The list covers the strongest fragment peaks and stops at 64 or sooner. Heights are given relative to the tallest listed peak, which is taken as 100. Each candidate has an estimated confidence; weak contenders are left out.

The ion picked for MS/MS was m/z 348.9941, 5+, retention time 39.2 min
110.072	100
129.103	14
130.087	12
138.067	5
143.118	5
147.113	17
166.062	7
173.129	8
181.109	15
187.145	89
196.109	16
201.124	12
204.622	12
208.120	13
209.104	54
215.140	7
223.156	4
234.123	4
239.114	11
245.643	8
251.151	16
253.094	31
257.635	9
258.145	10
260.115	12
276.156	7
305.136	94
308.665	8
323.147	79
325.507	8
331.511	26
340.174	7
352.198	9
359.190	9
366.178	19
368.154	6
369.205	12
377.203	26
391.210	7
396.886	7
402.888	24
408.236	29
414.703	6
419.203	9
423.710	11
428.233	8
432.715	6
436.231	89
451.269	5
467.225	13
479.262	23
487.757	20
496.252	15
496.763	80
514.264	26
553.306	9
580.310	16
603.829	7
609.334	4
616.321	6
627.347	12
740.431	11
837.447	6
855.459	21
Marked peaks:
| m/z | ion |
|---|---|
| 110.072 | imm(H) |
| 305.136 | b3-H2O |
| 187.145 | internal-TL-CO |
| 436.231 | b4 |
| 496.763 | y8^2+ |
| 323.147 | b3 |
| 209.104 | b2 |
| 253.094 | internal-HD |
| 408.236 | a4 |
| 377.203 | y3 |
| 331.511 | y8^3+ |
| 514.264 | y4 |
| 402.888 | y10^3+ |
| 479.262 | internal-LHDI |
| 855.459 | y7 |
| 487.757 | y8-H2O^2+ |
| 366.178 | internal-LHD |
| 147.113 | y1 |
| 251.151 | internal-LH |
| 496.252 | y4-H2O |
| 181.109 | a2 |
| 129.103 | y1-H2O |
| 467.225 | internal-TLHD |
| 201.124 | internal-VT |
| 130.087 | y1-NH3 |
| 627.347 | y5 |
| 369.205 | y9^3+ |
| 239.114 | internal-HT |
| 740.431 | y6 |
| 258.145 | y2-H2O |
| 352.198 | internal-TLH |
| 257.635 | y4^2+ |
| 359.190 | y3-H2O |
| 553.306 | y9^2+ |
| 419.203 | b4-NH3 |
| 428.233 | y7^2+ |
| 173.129 | internal-VT-CO |
| 215.140 | internal-TL |
| 603.829 | y10^2+ |
| 276.156 | y2 |
| 837.447 | y7-H2O |
| 451.269 | internal-VTLH |
| 609.334 | y5-H2O |
| 223.156 | internal-LH-CO |
Candidate sequences:
* HANIVTLHDIIHTEK: 0.99
Modifications: none | Formula: C77H125N23O23 | Error: +1.3 ppm | Taxon: Homo sapiens | Neutral mass: 1739.934 Da

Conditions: Organism of origin: Homo sapiens. The digesting enzyme was trypsin. Fragmentation | HCD.